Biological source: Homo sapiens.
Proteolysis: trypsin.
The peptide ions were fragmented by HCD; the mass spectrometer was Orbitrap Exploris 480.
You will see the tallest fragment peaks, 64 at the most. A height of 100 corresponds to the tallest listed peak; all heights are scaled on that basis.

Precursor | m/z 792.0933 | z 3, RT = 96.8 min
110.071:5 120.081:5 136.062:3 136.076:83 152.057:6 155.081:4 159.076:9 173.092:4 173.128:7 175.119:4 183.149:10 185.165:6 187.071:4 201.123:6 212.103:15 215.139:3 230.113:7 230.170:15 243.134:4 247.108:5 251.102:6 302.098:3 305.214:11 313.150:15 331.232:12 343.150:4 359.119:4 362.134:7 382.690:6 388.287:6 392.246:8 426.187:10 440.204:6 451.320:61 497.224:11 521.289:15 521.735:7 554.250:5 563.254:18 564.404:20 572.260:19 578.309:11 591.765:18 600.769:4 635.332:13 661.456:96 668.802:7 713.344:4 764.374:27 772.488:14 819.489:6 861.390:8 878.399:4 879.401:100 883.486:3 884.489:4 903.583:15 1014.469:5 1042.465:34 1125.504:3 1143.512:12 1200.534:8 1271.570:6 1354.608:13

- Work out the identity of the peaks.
  - 136.076: imm Y
- 155.081: AT-H2O internal
- 159.076: TG internal
- 173.092: AT internal
- 173.128: TV-CO internal
- 187.071: EG internal
- 201.123: TV internal
- 212.103: TGA-H2O internal
- 215.139: IE-CO internal
- 230.113: TGA internal
- 243.134: IE internal
- 302.098: GED internal
- 305.214: intact tag
- 331.232: y3^2+
- 359.119: GGED internal
- 392.246: b1
- 451.320: y1
- 521.289: b2
- 564.404: y2
- 578.309: b3
- 635.332: b4
- 661.456: y3
- 764.374: b5
- 772.488: y4-H2O
- 861.390: b6-H2O
- 879.401: b6
- 903.583: y5
- 1014.469: a7
- 1042.465: b7
- 1125.504: b8-H2O
- 1143.512: b8
- 1200.534: b9
- 1271.570: b10
- 1354.608: b11-H2O

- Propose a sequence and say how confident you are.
    [TMTpro]-SEGGEDYTGATVIEPLK[TMTpro] (prob. 0.99)

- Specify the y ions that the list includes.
  y1, y2, y3 and y5.

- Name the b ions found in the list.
  b1, b2, b3, b4, b5, b6, b7, b8, b9 and b10.

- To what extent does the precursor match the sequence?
  The calculated value is m/z 792.0926, and the resulting error is +0.8 ppm.

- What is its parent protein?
  DNA polymerase delta catalytic subunit (POLD1, P28340), residues 575 to 591.